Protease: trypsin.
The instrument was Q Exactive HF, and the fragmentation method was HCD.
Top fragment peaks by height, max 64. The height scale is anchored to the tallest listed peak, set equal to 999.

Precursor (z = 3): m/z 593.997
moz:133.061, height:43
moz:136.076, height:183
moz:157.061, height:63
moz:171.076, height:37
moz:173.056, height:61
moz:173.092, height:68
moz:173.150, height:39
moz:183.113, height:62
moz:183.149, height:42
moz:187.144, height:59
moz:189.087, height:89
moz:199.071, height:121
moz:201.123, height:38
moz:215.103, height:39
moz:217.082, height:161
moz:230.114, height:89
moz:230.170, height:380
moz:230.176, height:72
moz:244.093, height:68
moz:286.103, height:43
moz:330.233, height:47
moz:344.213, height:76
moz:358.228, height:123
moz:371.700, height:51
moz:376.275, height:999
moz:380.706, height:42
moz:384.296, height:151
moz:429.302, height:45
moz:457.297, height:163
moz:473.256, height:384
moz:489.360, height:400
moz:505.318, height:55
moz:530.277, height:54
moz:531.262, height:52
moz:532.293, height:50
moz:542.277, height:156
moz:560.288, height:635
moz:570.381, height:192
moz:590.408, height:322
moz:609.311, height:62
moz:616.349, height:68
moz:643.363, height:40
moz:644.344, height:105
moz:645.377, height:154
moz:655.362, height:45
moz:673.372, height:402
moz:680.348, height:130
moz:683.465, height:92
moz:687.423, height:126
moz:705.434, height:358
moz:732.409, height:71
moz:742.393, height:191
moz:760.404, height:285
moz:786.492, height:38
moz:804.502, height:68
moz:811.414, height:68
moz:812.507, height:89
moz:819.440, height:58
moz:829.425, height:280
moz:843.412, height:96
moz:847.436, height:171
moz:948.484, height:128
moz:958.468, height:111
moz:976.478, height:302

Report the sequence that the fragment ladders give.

The precursor at m/z 593.997, charge 3+, has a neutral mass of 1778.969 Da.

y-ion series, C-terminus onward, starting at 19.018 (water plus a proton):
y1 376.275: +357.257 = K(+229.16)
y2 489.360: +113.085 = L/I
y3 590.408: +101.048 = T
y4 705.434: +115.026 = D
y5 804.502: +99.068 = V
MH+ - last y ion: 975.47 = unidentified residues

b series, reading in from the N-terminus, initial value a proton (1.007):
b1 358.228: +357.221 = Q with the terminal +229.16
b2 473.256: +115.028 = D
b3 560.288: +87.032 = S
b4 673.372: +113.084 = L/I
b5 760.404: +87.032 = S
b6 847.436: +87.032 = S
b7 976.478: +129.042 = E

Assigned peptide (tmt)-QDSLSSEVDTLK(tmt), theoretical mass 1778.967 Da. The ladders do not distinguish L from I.

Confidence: 99%
Assigned peaks:
m/z 183.113: internal SL-H2O
m/z 189.087: internal SE-CO
m/z 199.071: internal SE-H2O
m/z 201.123: internal SL
m/z 215.103: internal VD
m/z 217.082: internal SE
m/z 230.170: intact tag
m/z 330.233: a1+
m/z 344.213: y4-H2O++
m/z 358.228: b1+
m/z 376.275: y1+
m/z 473.256: b2+
m/z 489.360: y2+
m/z 532.293: a3+
m/z 542.277: b3-H2O+
m/z 560.288: b3+
m/z 590.408: y3+
m/z 645.377: a4+
m/z 655.362: b4-H2O+
m/z 673.372: b4+
m/z 687.423: y4-H2O+
m/z 705.434: y4+
m/z 732.409: a5+
m/z 742.393: b5-H2O+
m/z 760.404: b5+
m/z 786.492: y5-H2O+
m/z 804.502: y5+
m/z 819.440: a6+
m/z 829.425: b6-H2O+
m/z 847.436: b6+
m/z 948.484: a7+
m/z 958.468: b7-H2O+
m/z 976.478: b7+